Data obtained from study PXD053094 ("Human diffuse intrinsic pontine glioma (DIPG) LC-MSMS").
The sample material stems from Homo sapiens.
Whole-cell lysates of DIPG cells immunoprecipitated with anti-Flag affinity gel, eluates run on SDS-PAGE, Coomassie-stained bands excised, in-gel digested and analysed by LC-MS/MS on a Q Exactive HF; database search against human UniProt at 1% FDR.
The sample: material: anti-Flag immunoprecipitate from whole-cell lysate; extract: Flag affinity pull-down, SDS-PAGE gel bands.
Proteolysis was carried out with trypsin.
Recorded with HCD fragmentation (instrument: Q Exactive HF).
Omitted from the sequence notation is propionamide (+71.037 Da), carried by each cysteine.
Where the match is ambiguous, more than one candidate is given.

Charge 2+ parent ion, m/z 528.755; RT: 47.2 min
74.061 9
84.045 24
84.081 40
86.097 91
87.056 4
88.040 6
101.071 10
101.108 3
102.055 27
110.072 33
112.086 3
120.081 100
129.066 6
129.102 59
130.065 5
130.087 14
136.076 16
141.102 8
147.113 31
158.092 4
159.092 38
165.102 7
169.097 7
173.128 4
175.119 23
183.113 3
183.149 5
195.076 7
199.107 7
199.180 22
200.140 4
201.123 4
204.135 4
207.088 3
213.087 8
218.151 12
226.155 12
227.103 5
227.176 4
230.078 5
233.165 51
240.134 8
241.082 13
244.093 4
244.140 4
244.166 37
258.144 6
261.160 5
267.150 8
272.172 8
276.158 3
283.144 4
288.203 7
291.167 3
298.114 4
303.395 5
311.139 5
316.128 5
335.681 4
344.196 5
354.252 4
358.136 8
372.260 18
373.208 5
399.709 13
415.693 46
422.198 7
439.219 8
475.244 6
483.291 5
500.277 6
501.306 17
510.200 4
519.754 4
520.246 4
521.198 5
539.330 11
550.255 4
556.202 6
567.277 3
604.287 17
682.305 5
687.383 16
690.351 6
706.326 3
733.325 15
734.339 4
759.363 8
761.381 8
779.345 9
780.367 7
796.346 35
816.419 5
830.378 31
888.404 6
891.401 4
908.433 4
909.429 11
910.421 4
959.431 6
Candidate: FINDQYEK [0.99]
Elemental formula: C48H69N11O16
Explained intensity: 46%
Backbone bonds with an ion: 7 of 7
Protein match: Septin-9 (SEPTIN9, Q9UHD8)
Residues: 382-389
Protein's organism: Homo sapiens
Residues whose order the peaks leave open: none
Identified fragments: 84.045 [imm(E-H2O)], 84.081 [imm(K-NH3)], 86.097 [imm(L/I)], 87.056 [imm(N)], 88.040 [imm(D)], 101.071 [imm(Q)], 101.108 [imm(K)], 102.055 [imm(E)], 120.081 [imm(F)], 129.102 [y1-H2O+], 130.087 [y1-NH3+], 136.076 [imm(Y)], 147.113 [y1+], 233.165 [a2+], 258.144 [y2-H2O+], 261.160 [b2+], 276.158 [y2+], 358.136 [internal NDQ], 439.219 [y3+], 519.754 [precursor-H2O++], 520.246 [precursor-NH3++], 521.198 [internal NDQY], 550.255 [y4-NH3+], 567.277 [y4+], 682.305 [y5+], 796.346 [y6+], 909.429 [y7+]